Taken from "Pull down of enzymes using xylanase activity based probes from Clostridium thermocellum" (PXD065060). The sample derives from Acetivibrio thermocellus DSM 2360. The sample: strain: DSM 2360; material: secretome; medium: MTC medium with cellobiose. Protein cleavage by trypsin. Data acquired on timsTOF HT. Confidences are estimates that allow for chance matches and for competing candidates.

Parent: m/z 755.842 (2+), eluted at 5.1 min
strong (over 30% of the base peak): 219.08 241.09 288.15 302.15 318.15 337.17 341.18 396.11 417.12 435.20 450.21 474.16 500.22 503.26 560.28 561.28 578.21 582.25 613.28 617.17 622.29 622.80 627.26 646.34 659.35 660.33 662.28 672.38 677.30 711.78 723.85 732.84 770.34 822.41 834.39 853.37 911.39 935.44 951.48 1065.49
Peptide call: M[Oxidation]AVEETGMGVVEDK (confidence 90%)
Chemical formula: C61H103N15O25S2
Calculated mass: 1509.6691 Da
Explained intensity: 23%
Bonds covered: 5 of 13
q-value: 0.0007
Source protein: Aldehyde-alcohol dehydrogenase (Cthe_0423, A3DCI2)
Species: Acetivibrio thermocellus
Measured neutral mass: 1509.669 Da
Fragment assignments: 219.08 = b2 | 318.15 = b3 | 613.28 = b6-CH4SO | 646.34 = y6 | 723.85 = p-CH4SO^2 | 834.39 = y8 | 935.44 = y9